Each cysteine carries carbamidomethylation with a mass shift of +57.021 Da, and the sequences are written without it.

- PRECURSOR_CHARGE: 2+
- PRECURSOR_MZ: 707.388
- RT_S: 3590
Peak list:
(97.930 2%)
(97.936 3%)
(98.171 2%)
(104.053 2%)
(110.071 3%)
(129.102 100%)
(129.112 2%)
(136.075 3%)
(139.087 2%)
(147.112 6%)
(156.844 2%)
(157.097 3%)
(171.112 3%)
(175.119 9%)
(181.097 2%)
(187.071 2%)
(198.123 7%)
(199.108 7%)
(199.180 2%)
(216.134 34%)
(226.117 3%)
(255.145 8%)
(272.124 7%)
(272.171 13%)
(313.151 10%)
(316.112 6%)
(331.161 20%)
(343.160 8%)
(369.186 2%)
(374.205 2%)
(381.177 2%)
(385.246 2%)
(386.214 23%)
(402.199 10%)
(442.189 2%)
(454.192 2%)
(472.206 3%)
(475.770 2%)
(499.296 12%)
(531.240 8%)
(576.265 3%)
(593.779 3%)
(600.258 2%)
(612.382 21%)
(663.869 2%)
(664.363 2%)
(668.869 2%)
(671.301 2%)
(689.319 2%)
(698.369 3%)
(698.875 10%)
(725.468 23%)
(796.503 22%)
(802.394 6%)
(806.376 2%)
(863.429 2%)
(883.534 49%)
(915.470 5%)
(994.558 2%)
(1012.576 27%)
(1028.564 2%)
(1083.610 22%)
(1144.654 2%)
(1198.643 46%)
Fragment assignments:
m/z 883.534: y8
m/z 1198.643: y11
m/z 216.134: b2
m/z 1012.576: y9
m/z 725.468: y6
m/z 386.214: y3
m/z 796.503: y7
m/z 1083.610: y10
m/z 612.382: y5
m/z 331.161: b3
m/z 272.171: y2
m/z 499.296: y4
m/z 402.199: b4
m/z 313.151: b3-H2O
m/z 698.875: parent-NH3^2
m/z 175.119: y1
m/z 255.145: y2-NH3
m/z 531.240: b5
m/z 198.123: b2-H2O
m/z 199.108: b2-NH3
m/z 802.394: b8
m/z 316.112: internal DAE
m/z 915.470: b9
m/z 129.112: imm R
m/z 663.869: y12^2
m/z 1028.564: b10
m/z 600.258: b6-H2O
m/z 994.558: y9-H2O
m/z 187.071: internal DA
m/z 374.205: a4
m/z 671.301: b7-H2O
m/z 385.246: internal SALL
m/z 369.186: y3-NH3
Rank 1: SKDAESALLINPR
Probability correct: 0.99
Modified residues: none; Molecular formula: C60H104N18O21; Monoisotopic mass: 1412.7623 Da; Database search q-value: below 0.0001; Source protein: C2 domain-containing protein (NEMVEDRAFT_v1g223574, A7T7Y4); Stretches of unproven order: none

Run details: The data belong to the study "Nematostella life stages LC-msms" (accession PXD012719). Sample: Nematostella vectensis. Cleaved with trypsin. Instrument and fragmentation method: Q Exactive, HCD.